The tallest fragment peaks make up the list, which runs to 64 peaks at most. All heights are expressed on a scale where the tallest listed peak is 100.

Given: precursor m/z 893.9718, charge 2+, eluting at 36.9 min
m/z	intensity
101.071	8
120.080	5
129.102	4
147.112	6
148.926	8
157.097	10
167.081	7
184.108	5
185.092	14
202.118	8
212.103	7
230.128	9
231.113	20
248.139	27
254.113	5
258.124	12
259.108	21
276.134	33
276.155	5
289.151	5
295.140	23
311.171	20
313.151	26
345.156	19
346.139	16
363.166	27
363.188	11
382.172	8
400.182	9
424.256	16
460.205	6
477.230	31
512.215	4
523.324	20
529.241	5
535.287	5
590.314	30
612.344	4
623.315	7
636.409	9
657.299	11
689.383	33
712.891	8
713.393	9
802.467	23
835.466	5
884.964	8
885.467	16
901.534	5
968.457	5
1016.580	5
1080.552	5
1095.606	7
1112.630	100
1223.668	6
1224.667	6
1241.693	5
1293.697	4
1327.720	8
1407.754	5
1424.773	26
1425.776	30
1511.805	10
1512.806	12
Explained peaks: 147.112 (y1) | 276.155 (y2) | 363.188 (y3) | 477.230 (y4) | 590.314 (y5) | 689.383 (y6) | 802.467 (y7) | 901.534 (y8) | 1112.630 (y10) | 1327.720 (y12) | 712.891 (y13 2+) | 276.134 (b2) | 363.166 (b3) | 129.102 (y1-H2O) | 460.205 (y4-NH3) | 1095.606 (y10-NH3) | 1223.668 (y11-NH3) | 258.124 (b2-H2O) | 259.108 (b2-NH3) | 345.156 (b3-H2O) | 346.139 (b3-NH3) | 529.241 (b5-H2O) | 657.299 (b6-H2O) | 1080.552 (b10-H2O) | 101.071 (a1) | 248.139 (a2) | 884.964 (precursor-H2O 2+) | 157.097 (SP-CO internal) | 167.081 (SP-H2O internal) | 184.108 (PN-CO internal) | 185.092 (SP internal) | 212.103 (PN internal) | 295.140 (PSQ-H2O internal) | 311.171 (PNV internal) | 313.151 (PSQ internal) | 400.182 (SPSQ internal) | 424.256 (PNVI internal) | 523.324 (PNVIV internal) | 623.315 (PSQPNV internal) | 636.409 (PNVIVI internal) | 120.080 (imm F) | 713.393 (y13 2+ iso1) | 1224.667 (y11-NH3 iso1)
ID: QFSPSQPNVIVINSEK
Confidence: 0.99
PTMs: none; Formula: C79H127N21O26; Error: +1.6 ppm; Backbone bonds with an ion: 12 of 15; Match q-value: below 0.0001; Measured neutral mass: 1785.929 Da

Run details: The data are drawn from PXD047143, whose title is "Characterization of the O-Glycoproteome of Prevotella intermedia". The sample originates from Prevotella intermedia ATCC 25611 = DSM 20706. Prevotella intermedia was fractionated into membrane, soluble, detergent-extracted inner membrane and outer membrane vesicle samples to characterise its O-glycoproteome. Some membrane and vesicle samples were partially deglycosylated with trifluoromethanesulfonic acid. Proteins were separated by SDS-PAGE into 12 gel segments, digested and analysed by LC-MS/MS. Conditions of this sample: strain: ATCC 25611. The peptides result from digestion with trypsin. The data come from Orbitrap Fusion Lumos.